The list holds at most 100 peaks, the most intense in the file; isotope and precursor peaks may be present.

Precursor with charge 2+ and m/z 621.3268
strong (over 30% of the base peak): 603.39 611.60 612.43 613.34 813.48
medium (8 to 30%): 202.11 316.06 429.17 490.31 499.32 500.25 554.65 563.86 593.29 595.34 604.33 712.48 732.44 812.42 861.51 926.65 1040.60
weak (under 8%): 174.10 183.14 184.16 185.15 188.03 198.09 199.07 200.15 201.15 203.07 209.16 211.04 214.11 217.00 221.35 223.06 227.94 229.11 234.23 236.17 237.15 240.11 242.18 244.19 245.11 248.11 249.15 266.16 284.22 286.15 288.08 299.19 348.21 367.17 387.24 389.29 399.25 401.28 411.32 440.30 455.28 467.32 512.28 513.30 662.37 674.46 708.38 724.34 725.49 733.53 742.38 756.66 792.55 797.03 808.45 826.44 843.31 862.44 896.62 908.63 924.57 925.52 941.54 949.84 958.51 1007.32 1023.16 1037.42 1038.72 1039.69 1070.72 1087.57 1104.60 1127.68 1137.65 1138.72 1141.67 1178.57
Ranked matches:
#1 NSNITVLTDEK[+8.0142], probability 99%
Modifications: a heavy SILAC label on K11 | Formula: C45[13C]6H88N12[15N]2O21 | Precursor error: +0.0 ppm | Matched intensity: 56% | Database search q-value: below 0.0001 | Neutral mass: 1240.639 Da | Stretches of unproven order: N1-S2
Fragment annotation: 185.15: b2-NH3, 202.11: b2, 266.16: y2-H2O, 284.22: y2, 299.19: b3-NH3, 316.06: b3, 399.25: y3, 401.28: a4, 411.32: b4-H2O, 429.17: b4, 500.25: y4, 512.28: b5-H2O, 513.30: b5-NH3, 595.34: y5-H2O, 612.43: parent-H2O^2+, 613.34: y5, 712.48: y6, 724.34: b7-H2O, 725.49: b7-NH3, 742.38: b7, 813.48: y7, 826.44: b8-NH3, 908.63: y8-H2O, 926.65: y8, 941.54: b9-NH3, 958.51: b9, 1040.60: y9, 1087.57: b10

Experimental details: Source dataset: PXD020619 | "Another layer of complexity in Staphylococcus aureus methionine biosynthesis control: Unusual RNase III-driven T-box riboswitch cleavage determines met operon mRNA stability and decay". Organism of origin: Staphylococcus aureus subsp. aureus str. Newman. The sample: strain: Newman; material: cells; medium: chemically defined medium without methionine; treatment: methionine addition after methionine deprivation; dose: 10 mM methionine. Digestion was done with trypsin. The fragment scans are low resolution (about ±0.5 m/z).